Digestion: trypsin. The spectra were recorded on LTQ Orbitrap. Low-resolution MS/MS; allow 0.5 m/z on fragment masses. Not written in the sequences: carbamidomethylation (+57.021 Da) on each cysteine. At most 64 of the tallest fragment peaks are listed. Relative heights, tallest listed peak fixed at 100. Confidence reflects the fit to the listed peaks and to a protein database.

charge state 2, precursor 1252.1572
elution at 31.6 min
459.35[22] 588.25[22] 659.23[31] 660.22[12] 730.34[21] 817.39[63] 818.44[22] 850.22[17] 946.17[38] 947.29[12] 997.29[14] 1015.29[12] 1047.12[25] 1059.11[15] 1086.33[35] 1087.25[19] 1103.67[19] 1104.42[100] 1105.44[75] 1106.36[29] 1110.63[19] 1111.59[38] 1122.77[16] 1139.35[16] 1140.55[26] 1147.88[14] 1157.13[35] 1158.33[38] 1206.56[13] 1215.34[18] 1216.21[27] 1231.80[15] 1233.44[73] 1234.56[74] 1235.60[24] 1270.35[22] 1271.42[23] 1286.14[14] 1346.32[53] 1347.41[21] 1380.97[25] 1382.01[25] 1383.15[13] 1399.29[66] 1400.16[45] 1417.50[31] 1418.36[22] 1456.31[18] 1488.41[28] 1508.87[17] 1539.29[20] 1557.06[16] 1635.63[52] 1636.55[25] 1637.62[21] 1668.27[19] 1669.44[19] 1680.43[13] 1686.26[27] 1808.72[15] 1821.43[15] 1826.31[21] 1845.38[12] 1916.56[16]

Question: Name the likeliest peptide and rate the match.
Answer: ILVDQLSVFAALEGTESAAEAAAAR
Estimated confidence: very strong

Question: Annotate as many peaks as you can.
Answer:
588.25 → y6
659.23 → y7
660.22 → y7 iso1
730.34 → y8
817.39 → y9
818.44 → y9 iso1
850.22 → b8-H2O
946.17 → y10
947.29 → y10 iso1
997.29 → b9-H2O
1015.29 → b9
1047.12 → y11
1086.33 → b10
1087.25 → b10 iso1
1104.42 → y12
1105.44 → y12 iso1
1139.35 → b11-H2O or y23(2+)
1140.55 → b11-NH3
1215.34 → y13-H2O
1233.44 → y13
1270.35 → b12
1346.32 → y14
1347.41 → y14 iso1
1417.50 → y15
1418.36 → y15 iso1
1488.41 → y16
1635.63 → y17
1636.55 → y17 iso1

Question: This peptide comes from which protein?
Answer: DNA-directed RNA polymerase subunit alpha (rpoA, B2UEJ3, Ralstonia pickettii), residues 219 to 243.

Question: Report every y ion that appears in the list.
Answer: y6, y7, y8, y9, y10, y11, y12, y13, y14, y15, y16 and y17.